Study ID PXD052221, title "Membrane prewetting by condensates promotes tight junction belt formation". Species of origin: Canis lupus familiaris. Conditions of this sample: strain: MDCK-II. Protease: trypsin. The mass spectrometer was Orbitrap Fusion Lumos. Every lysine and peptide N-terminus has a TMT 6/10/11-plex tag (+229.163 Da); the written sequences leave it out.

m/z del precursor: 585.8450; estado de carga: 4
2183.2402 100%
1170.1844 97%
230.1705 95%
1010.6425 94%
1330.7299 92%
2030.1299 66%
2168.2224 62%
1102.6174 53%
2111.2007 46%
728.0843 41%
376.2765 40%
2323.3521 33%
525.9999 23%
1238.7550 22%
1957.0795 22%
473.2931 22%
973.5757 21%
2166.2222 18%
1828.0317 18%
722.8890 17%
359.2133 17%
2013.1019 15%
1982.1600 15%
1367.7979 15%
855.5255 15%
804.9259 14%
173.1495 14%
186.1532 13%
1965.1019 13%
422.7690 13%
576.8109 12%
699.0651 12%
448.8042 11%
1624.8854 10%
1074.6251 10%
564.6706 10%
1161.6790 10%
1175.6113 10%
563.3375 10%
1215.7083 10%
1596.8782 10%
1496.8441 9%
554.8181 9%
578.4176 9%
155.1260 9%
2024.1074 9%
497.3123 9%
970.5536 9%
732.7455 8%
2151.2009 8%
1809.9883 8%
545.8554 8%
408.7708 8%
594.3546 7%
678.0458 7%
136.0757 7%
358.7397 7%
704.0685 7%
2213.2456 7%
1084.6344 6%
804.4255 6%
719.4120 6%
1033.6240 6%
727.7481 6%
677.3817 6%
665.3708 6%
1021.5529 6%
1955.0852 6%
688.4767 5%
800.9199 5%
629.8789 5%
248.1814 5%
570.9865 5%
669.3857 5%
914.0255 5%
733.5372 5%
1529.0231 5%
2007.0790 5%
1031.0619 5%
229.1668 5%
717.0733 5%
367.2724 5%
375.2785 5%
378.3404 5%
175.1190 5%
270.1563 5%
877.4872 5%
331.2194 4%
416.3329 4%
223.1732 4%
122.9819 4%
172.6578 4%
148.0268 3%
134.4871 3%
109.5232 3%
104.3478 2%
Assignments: 376.2765 -> y1 +K; 733.5372 -> y2 +K; 367.2724 -> y2^2; 448.8042 -> y3^2 +Y; 1010.6425 -> y4 +N; 563.3375 -> y5^2 +D; 1238.7550 -> y6 +I; 1367.7979 -> y7 +E; 1496.8441 -> y8 +E; 1624.8854 -> y9 +Q; 1982.1600 -> y10 +K; 359.2133 -> b1 +E; 358.7397 -> b2^2 +K; 422.7690 -> b3^2 +Q; 973.5757 -> b4 +E; 1102.6174 -> b5 +E; 1215.7083 -> b6 +I; 1330.7299 -> b7 +D; 722.8890 -> b8^2 +N; 804.4255 -> b9^2 +Y; 1965.1019 -> b10 +K; 497.3123 -> y4-NH3^2; 331.2194 -> a1; 688.4767 -> a2; 1074.6251 -> a5; 136.0757 -> immonium Y; 230.1705 -> cleaved tag
Hits:
* EKQEEIDNYKK | confident, 99%
Calculated monoisotopic mass: 2339.3508 Da; Mass error: +0.0 ppm; From protein: ELKS/RAB6-interacting/CAST family member 1 (ERC1, A0A8C0TU27); Residues: 642-652; Organism: Canis lupus; Order not shown by the fragments: none